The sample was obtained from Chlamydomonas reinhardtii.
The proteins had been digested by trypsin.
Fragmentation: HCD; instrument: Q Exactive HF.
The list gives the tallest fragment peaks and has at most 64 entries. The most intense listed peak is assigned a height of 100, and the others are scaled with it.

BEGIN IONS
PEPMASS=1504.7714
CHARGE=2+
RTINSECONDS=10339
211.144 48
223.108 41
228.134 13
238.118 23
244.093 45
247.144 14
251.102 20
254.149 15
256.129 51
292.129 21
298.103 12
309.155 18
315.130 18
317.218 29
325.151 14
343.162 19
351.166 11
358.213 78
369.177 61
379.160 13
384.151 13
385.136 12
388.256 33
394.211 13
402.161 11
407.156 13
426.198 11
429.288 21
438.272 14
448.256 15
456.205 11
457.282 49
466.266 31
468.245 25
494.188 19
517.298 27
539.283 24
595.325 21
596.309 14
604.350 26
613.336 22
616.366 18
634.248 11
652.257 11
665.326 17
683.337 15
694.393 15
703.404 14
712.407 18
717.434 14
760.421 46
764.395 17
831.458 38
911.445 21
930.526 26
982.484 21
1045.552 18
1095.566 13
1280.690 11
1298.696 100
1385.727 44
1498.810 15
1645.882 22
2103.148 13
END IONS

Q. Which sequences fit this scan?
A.
1) SYQDASPGTPIFVFLSPGVDVAGSVEALGK: high

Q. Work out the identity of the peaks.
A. 1298.696: y14, 358.213: internal PIF, 369.177: internal PGVD, 256.129: internal ASP, 457.282: internal PIFV, 760.421: y8, 1385.727: y15, 223.108: a2, 831.458: y9, 388.256: y4, 466.266: internal PGTPI, 317.218: y3, 517.298: y5, 604.350: internal PIFVF, 930.526: y10, 468.245: internal PGVDV, 539.283: internal PGVDVA, 238.118: internal ASP-18, 613.336: internal PGTPIF, 1645.882: y17, 251.102: b2, 343.162: internal SPGT, 494.188: b4, 616.366: y6, 315.130: internal QDA, 1045.552: y11, 1498.810: y16, 254.149: internal PGV, 703.404: y7, 717.434: internal PIFVFL, 407.156: internal YQD, 394.211: internal FVF, 228.134: internal VAG, 379.160: b3, 351.166: a3, 634.248: b6-18, 402.161: internal QDAS, 652.257: b6, 1280.690: y14-18

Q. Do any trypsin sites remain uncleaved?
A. The peptide contains none.

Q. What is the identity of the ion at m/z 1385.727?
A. The peak at m/z 1385.727 is the ion y15, which here means the last 15 residues (SPGVDVAGSVEALGK), charge 1+.

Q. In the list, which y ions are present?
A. y3, y4, y5, y6, y7, y8, y9, y10, y11, y14, y15, y16 and y17.